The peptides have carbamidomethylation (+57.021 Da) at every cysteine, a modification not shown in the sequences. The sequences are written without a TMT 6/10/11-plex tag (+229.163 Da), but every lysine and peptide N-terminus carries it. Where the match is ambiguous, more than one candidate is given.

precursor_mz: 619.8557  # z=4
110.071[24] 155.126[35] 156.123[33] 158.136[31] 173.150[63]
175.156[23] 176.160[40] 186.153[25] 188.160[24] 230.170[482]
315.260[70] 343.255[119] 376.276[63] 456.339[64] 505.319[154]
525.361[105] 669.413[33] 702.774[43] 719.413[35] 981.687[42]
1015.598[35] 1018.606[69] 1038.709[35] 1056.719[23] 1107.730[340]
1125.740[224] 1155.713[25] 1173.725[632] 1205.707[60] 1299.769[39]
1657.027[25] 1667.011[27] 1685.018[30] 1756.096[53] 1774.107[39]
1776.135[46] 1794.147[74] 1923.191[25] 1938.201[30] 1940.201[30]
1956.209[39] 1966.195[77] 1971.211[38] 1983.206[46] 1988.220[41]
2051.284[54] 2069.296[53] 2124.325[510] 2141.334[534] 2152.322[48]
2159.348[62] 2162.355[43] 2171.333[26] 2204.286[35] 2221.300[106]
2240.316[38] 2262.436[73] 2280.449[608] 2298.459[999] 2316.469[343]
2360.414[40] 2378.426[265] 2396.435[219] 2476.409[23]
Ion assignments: 376.28 y(1) +K, 505.32 y(2) +E, 719.41 y(4) +VD, 1173.73 y(6) +PK, 343.26 b(1) +L, 456.34 b(2) +L, 1155.71 y(6)-H2O, 1299.77 y(8)-H3PO4, 1657.03 y(9)-H3PO4, 1756.10 y(10)-H3PO4, 525.36 b(3)-H3PO4, 981.69 b(5)-H3PO4, 1038.71 b(6)-H3PO4, 1205.71 b(7)-H3PO4, 315.26 a(1), 2476.41 precursor, 669.41 int. PKVD, 230.17 cleaved tag
Matches:
1) LLS[+79.9663]VKGS[+79.9663]PKVDEK (very high)
PTMs: phosphorylation on S3 and phosphorylation on S7
Calculated monoisotopic mass: 2475.3926 Da
Error: +0.4 ppm
Explained intensity: 27%
Cleavages seen: 6 of 12
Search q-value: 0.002
Protein: Msx2-interacting protein (SPEN, Q96T58)
Taxon: Homo sapiens
Neutral mass: 2475.394 Da

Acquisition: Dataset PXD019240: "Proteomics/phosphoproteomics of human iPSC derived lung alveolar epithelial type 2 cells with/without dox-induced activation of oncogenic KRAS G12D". The material is from Homo sapiens. Sample conditions: strain: iPSC line with NKX2-1 GFP and SFTPC tdTomato reporters; material: iPSC-derived alveolar epithelial type 2 cells; genotype: doxycycline-inducible KRAS G12D in AAVS1; extract: phosphopeptide enrichment; tmt mix: doxycycline vs vehicle. Protease used: trypsin. The measurements were made on Q Exactive HF-X. The peak lists were processed by MaxQuant, which moves fragments of known charge to their 1+ m/z.